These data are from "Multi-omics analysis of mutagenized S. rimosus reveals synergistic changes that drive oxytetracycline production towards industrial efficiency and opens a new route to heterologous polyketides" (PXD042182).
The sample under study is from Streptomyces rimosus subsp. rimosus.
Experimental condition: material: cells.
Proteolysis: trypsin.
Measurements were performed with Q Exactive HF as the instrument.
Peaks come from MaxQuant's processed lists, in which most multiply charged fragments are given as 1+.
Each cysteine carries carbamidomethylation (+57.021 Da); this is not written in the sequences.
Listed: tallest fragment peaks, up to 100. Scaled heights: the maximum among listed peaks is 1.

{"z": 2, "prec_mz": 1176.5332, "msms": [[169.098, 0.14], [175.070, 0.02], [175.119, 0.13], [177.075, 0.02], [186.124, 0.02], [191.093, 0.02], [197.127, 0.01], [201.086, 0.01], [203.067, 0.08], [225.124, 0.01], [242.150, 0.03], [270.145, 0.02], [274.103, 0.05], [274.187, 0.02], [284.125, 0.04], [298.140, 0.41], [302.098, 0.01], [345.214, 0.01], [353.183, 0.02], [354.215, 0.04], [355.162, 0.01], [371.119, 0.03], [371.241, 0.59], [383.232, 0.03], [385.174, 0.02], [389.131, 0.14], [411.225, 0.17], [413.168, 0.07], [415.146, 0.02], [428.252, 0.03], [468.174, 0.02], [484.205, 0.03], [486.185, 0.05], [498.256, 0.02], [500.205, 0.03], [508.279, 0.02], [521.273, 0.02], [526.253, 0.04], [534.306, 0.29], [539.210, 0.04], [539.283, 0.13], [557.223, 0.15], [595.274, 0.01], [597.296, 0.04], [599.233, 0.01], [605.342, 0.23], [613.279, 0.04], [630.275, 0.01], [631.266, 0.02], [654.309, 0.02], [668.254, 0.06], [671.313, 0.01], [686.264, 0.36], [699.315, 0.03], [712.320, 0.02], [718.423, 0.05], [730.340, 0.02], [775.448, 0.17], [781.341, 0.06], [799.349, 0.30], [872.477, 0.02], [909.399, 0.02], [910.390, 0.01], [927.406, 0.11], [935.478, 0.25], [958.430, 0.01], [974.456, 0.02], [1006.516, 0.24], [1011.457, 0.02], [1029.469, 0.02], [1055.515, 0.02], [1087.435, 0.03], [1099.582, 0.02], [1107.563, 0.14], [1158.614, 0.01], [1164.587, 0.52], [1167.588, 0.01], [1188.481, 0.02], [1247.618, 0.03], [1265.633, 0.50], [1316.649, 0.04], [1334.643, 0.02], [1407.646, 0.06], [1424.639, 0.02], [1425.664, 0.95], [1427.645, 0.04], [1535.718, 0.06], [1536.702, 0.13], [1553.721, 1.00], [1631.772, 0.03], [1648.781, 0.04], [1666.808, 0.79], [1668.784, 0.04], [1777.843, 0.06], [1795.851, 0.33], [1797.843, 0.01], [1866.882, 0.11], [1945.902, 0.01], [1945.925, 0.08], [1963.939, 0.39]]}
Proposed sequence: SDADPAELQCTGTACGLAYPVR
How sure: 99%
Competing matches: nothing close
Elemental formula: C97H154N28O36S2 | Error: -0.1 ppm | Explained intensity: 91% | Cleavages seen: 20 of 21 | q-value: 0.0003 | Neutral mass: 2351.052 Da | Order taken from the database: S1-D2
Assigned peaks:
169.098 internal PA
175.070 a2
175.119 y1
197.127 internal PV
201.086 internal AE
203.067 b2
242.150 internal LQ
274.103 b3
274.187 y2
284.125 internal ADP
298.140 internal PAE
302.098 internal DAD
354.215 y3-NH3
355.162 internal ADPA
371.119 b4-H2O
371.241 y3
389.131 b4
411.225 internal PAEL
413.168 internal DPAE
468.174 b5-H2O
486.185 b5
534.306 y4
539.210 b6-H2O
539.283 internal PAELQ
557.223 b6
605.342 y5
668.254 b7-H2O
686.264 b7
699.315 internal PAELQC
718.423 y6
775.448 y7
781.341 b8-H2O
799.349 b8
909.399 b9-H2O
927.406 b9
935.478 y8
1006.516 y9
1087.435 b10
1107.563 y10
1164.587 y11
1188.481 b11
1247.618 y12-H2O
1265.633 y12
1407.646 y13-H2O
1425.664 y13
1535.718 y14-H2O
1536.702 y14-NH3
1553.721 y14
1666.808 y15
1777.843 y16-H2O
1795.851 y16
1866.882 y17
1945.925 y18-H2O
1963.939 y18